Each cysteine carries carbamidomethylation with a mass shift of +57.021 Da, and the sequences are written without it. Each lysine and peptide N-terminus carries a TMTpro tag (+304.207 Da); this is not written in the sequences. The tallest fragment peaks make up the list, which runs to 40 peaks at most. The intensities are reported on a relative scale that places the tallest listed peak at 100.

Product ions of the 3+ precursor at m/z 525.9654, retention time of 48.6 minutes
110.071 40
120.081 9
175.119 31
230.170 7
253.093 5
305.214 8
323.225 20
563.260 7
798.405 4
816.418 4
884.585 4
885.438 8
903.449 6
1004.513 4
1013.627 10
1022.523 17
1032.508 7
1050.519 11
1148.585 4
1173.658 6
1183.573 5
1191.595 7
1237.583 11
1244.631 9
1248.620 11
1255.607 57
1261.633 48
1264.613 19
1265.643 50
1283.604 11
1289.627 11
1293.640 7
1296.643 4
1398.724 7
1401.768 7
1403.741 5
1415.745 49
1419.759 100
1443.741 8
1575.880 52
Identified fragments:
120.081  immonium F
175.119  y1
305.214  cleaved tag
563.260  y4
884.585  b2
1013.627  b3
1173.658  b4
1401.768  b6
1575.880  parent
Best match: FKECLDR
Reliability: 90%
PTMs: only the fixed ones; Elemental formula: C57[13C]14H116N14[15N]4O19S; Precursor error: +0.5 ppm; Share of listed intensity explained: 20%; Backbone bonds with an ion: 4 of 6; Protein match: N(alpha)-acetyltransferase 15, NatA auxiliary subunit (Naa15, D3ZD89); Neutral mass: 1574.874 Da

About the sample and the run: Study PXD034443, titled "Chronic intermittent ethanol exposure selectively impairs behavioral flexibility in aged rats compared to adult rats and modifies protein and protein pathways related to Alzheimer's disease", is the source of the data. Source species: Rattus norvegicus. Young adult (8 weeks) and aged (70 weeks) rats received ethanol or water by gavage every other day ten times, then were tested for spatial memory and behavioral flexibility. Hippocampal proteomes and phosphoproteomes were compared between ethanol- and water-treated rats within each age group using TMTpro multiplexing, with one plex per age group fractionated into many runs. Conditions of this sample: material: hippocampus; time: young adult (8 weeks old at start); tmt mix: ethanol gavage and water gavage rats; fraction: 9. The sample was digested using trypsin. Instrument for these spectra: Q Exactive HF.